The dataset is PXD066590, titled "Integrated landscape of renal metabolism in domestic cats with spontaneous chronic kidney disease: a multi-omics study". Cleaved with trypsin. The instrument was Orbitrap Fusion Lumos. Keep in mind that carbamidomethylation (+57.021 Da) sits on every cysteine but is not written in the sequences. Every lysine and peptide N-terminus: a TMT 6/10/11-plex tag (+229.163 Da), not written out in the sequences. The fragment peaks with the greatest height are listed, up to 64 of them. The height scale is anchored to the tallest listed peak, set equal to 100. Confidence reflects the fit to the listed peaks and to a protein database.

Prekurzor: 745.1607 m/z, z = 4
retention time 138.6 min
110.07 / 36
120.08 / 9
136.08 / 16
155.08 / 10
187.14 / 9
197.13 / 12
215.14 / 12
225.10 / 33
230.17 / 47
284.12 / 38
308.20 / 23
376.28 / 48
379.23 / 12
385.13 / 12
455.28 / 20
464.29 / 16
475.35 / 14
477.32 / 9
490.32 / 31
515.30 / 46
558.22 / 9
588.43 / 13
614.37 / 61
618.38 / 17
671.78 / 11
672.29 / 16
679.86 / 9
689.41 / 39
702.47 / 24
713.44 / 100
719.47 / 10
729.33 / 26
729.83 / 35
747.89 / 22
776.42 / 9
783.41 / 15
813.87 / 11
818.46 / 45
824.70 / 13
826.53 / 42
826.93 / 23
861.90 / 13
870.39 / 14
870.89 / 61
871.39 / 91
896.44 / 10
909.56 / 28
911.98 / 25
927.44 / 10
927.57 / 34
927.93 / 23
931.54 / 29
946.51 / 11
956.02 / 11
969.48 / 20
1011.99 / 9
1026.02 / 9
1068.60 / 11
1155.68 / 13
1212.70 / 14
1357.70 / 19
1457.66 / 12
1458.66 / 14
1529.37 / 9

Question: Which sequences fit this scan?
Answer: IGDVVLTIDGISAHGMTHLEAQNK (prob. 0.99)

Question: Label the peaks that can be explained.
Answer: imm(H) (110.07) | LT-CO internal (187.14) | LT-H2O internal (197.13) | LT internal (215.14) | tag ion (230.17) | y1 (376.28) | y2 (490.32) | b3 (515.30) | b4 (614.37) | y3 (618.38) | y4 (689.41) | b5 (713.44) | y11++ (747.89) | y12++ (783.41) | y5 (818.46) | b6 (826.53) | y13++ (826.93) | b7-H2O (909.56) | y15++ (911.98) | b7 (927.57) | y6 (931.54) | b17-H2O++ (946.51) | y16++ (969.48) | y17++ (1026.02) | y7 (1068.60) | b9 (1155.68) | b10 (1212.70) | y10 (1357.70)

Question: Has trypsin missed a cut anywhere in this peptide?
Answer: No.

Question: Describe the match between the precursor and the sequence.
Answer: m/z calculated: 745.1600. Resulting error: +1.0 ppm.

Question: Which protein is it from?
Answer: PDZ and LIM domain 5 (PDLIM5, A0ABI7XWW3), residues 46 to 69.

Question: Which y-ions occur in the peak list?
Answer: y1, y2, y3, y4, y5, y6, y7, y10, y11, y12, y13, y15, y16 and y17.